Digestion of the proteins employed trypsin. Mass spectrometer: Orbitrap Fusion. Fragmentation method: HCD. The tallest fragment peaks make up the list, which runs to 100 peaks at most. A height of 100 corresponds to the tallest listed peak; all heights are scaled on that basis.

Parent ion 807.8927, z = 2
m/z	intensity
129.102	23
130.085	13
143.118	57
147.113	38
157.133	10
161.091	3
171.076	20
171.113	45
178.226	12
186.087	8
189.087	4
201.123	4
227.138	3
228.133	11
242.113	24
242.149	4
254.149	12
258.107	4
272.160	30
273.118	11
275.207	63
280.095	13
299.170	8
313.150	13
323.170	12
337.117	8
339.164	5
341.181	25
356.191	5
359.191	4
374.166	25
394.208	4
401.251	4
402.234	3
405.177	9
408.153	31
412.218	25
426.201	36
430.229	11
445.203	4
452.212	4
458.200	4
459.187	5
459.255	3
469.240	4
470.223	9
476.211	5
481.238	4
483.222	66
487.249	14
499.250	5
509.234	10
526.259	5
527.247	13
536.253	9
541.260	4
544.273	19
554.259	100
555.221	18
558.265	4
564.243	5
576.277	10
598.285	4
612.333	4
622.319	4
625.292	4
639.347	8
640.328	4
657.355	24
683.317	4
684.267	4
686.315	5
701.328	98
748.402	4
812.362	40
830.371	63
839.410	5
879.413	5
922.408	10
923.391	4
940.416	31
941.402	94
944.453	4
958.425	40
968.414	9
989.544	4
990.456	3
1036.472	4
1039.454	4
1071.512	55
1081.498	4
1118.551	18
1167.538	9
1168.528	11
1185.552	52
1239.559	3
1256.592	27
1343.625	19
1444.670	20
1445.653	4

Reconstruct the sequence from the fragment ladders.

The neutral mass calculated from the precursor m/z 807.8927 and charge 2+ is 1613.771 Da.

Reading the y ions from the C-terminus, with water plus a proton (19.018) as the start:
y1 147.113: +128.095 = K
y2 275.207: +128.094 = K
y3 426.201: +150.994 = C(+47.98)
y4 483.222: +57.021 = G
y5 554.259: +71.037 = A
y6 701.328: +147.069 = F
y7 830.371: +129.043 = E
y8 958.425: +128.054 = Q
y9 1071.512: +113.087 = L/I
y10 1185.552: +114.040 = N
y11 1256.592: +71.040 = A
y12 1343.625: +87.033 = S
y13 1444.670: +101.045 = T
End of the y ladder to MH+: 170.11 = tentatively A + V, or G + L/I, order unknown

The b series goes from the N-terminus, and its starting value is a proton (1.007):
b2 171.113: +170.106 = tentatively A + V, or G + L/I, order unknown
b3 272.160: +101.047 = T
b4 359.191: +87.031 = S
b5 430.229: +71.038 = A
b6 544.273: +114.044 = N
b7 657.355: +113.082 = L/I

Putting the steps together: (170.106 Da)TSANLQEFAGC[Trioxidation]KK. This is not a full sequence. Any L could be I.

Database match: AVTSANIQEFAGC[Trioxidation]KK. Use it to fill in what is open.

170.106 Da is AV, whose residues add up to 170.106.
Its calculated mass is 1613.772 Da, and the precursor gives 1613.771.

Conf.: 0.85
Peak identities: 129.102 = y1-H2O | 130.085 = y1-NH3 | 143.118 = a2 | 147.113 = y1 | 161.091 = internal TS-CO | 171.076 = internal TS-H2O | 171.113 = b2 | 186.087 = internal AN | 189.087 = internal TS | 201.123 = internal VT | 228.133 = internal NI | 242.149 = internal IQ | 254.149 = b3-H2O | 258.107 = internal QE | 272.160 = b3 | 273.118 = internal SAN | 275.207 = y2 | 280.095 = internal C[Trioxidation]K | 299.170 = internal ANI | 337.117 = internal GC[Trioxidation]K | 341.181 = b4-H2O | 356.191 = internal NIQ | 359.191 = b4 | 374.166 = internal TSAN | 402.234 = a5 | 405.177 = internal QEF | 408.153 = internal AGC[Trioxidation]K | 412.218 = b5-H2O | 426.201 = y3 | 430.229 = b5 | 476.211 = internal QEFA | 483.222 = y4 | 526.259 = b6-H2O | 527.247 = b6-NH3 | 544.273 = b6 | 554.259 = y5 | 639.347 = b7-H2O | 640.328 = b7-NH3 | 657.355 = b7 | 701.328 = y6 | 812.362 = y7-H2O | 830.371 = y7 | 940.416 = y8-H2O | 941.402 = y8-NH3 | 958.425 = y8 | 1071.512 = y9 | 1167.538 = y10-H2O | 1168.528 = y10-NH3 | 1185.552 = y10 | 1239.559 = y11-NH3 | 1256.592 = y11 | 1343.625 = y12 | 1444.670 = y13